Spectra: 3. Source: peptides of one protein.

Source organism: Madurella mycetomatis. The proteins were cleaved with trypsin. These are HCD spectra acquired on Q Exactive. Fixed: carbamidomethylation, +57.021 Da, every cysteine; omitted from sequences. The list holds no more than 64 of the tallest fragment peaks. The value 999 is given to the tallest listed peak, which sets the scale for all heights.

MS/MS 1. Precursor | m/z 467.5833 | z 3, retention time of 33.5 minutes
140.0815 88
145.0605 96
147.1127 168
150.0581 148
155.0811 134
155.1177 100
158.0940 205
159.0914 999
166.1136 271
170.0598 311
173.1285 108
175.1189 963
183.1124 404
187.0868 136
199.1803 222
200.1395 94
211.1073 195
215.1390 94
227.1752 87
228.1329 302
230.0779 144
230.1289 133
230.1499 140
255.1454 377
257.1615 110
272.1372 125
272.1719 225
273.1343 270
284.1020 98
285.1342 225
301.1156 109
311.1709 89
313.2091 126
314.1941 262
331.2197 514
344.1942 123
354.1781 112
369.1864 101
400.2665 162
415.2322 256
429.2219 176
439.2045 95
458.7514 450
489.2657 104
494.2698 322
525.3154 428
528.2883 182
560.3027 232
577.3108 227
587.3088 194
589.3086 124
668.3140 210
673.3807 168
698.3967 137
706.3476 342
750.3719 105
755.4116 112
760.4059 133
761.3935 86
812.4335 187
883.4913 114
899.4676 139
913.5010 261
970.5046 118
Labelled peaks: 145.0605 [internal-SG]; 158.0940 [y1-17]; 159.0914 [immonium W]; 166.1136 [y2(2+)]; 175.1189 [y1]; 200.1395 [a2]; 211.1073 [b2-17]; 228.1329 [b2]; 272.1372 [internal-DR]; 313.2091 [y2-18]; 314.1941 [y2-17]; 331.2197 [y2]; 415.2322 [y8(2+)]; 429.2219 [y3-17]; 458.7514 [y9(2+)]; 494.2698 [y10(2+)]; 528.2883 [y4-17]; 587.3088 [y11(2+)]; 668.3140 [b7-18]; 698.3967 [y6-17]; 755.4116 [y7-17]; 812.4335 [y8-17]; 899.4676 [y9-17]; 970.5046 [y10-17]
ID: LNWASGGGLVDRR
Reliability: firm

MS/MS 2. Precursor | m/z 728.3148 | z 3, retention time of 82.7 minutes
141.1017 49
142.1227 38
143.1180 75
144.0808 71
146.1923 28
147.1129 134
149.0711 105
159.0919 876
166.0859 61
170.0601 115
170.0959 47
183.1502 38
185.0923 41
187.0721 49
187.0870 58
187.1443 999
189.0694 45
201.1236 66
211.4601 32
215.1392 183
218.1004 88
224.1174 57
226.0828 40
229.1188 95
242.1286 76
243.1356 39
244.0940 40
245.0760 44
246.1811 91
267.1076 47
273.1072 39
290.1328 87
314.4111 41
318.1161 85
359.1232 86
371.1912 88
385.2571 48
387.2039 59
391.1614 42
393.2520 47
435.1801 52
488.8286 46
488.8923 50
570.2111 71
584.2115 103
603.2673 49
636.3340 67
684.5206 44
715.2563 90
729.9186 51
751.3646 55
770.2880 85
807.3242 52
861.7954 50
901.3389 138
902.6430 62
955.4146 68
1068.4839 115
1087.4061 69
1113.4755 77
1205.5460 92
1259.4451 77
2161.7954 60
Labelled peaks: 147.1129 [y1]; 159.0919 [immonium W]; 187.0721 [internal-GE]; 187.1443 [a2]; 189.0694 [internal-MG]; 215.1392 [b2]; 226.0828 [internal-EN-18]; 244.0940 [internal-EN]; 245.0760 [internal-DE]; 246.1811 [y2]; 267.1076 [internal-EH]; 391.1614 [internal-ENF]; 393.2520 [y3]; 570.2111 [internal-HWMD]; 603.2673 [y9(2+)]; 636.3340 [y5]; 751.3646 [y6]; 1068.4839 [y8]; 1205.5460 [y9]
ID: TLWMGEMEHWMDENFVK
Reliability: firm

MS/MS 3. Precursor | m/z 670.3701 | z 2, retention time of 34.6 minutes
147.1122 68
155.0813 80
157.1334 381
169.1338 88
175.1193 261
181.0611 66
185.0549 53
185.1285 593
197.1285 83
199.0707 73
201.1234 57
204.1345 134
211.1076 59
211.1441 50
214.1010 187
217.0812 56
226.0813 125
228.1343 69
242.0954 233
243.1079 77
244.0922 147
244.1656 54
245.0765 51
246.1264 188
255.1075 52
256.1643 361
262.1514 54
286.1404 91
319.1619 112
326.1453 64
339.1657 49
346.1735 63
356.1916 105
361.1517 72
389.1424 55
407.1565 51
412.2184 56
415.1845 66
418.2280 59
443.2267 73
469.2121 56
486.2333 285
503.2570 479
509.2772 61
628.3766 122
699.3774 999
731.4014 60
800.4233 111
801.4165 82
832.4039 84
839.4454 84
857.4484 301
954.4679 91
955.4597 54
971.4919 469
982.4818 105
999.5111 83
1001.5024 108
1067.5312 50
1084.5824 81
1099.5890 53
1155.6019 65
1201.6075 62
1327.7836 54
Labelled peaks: 155.0813 [internal-PG]; 157.1334 [a2]; 169.1338 [internal-PV-28]; 175.1193 [y1]; 185.1285 [b2]; 197.1285 [internal-PV]; 228.1343 [internal-LN]; 256.1643 [b3]; 262.1514 [y2]; 356.1916 [internal-ALNG]; 486.2333 [y5-17]; 503.2570 [y5]; 699.3774 [y7]; 800.4233 [y8]; 839.4454 [y9-18]; 857.4484 [y9]; 954.4679 [y10-17]; 971.4919 [y10]; 1084.5824 [y11]; 1155.6019 [y12]
ID: ALALNGTPVPGSSR
Reliability: firm

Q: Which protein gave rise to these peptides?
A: RNA-binding post-transcriptional regulator csx1 (MMYC01_208292, A0A175VX04).

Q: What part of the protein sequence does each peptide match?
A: TLWMGEMEHWMDENFVK (42-58), ALALNGTPVPGSSR (98-111), LNWASGGGLVDRR (115-127).

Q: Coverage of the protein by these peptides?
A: They cover 11% of the protein, 44 of its 398 residues.